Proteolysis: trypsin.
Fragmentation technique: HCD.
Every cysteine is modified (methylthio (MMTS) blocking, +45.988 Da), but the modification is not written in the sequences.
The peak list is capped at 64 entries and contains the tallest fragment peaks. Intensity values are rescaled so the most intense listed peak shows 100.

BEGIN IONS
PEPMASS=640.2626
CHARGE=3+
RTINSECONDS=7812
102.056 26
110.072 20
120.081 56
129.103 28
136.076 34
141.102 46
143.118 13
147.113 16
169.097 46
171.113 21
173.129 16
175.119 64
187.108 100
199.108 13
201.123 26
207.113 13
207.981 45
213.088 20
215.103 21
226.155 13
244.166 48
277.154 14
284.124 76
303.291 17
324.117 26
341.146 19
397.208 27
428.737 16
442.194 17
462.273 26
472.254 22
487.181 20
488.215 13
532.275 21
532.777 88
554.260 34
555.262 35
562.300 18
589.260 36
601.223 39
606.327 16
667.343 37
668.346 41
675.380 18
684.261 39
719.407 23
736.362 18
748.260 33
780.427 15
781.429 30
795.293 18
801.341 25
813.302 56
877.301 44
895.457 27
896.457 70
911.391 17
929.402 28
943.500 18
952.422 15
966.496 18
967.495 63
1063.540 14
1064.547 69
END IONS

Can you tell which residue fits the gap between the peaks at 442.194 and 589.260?
The spacing comes out at 147.066. That corresponds to phenylalanine (F), residue mass 147.068.

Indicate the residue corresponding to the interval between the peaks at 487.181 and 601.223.
For a gap of 114.042, the match is asparagine (N), with residue mass 114.043.

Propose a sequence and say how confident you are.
{"TPENFPDAGLEM[+15.9949]NYCR": "99%"}

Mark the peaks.
102.056 -> immonium E | 120.081 -> immonium F | 136.076 -> immonium Y | 171.113 -> a2+ | 175.119 -> y1+ | 199.108 -> b2+ | 284.124 -> internal-PDA | 324.117 -> y2+ | 341.146 -> internal-PEN | 442.194 -> b4+ | 487.181 -> y3+ | 488.215 -> internal-PENF | 589.260 -> b5+ | 601.223 -> y4+ | 684.261 -> y5-CH4SO+ | 748.260 -> y5+ | 801.341 -> b7+ | 813.302 -> y6-CH4SO+ | 877.301 -> y6+ | 911.391 -> b9-H2O+ | 929.402 -> b9+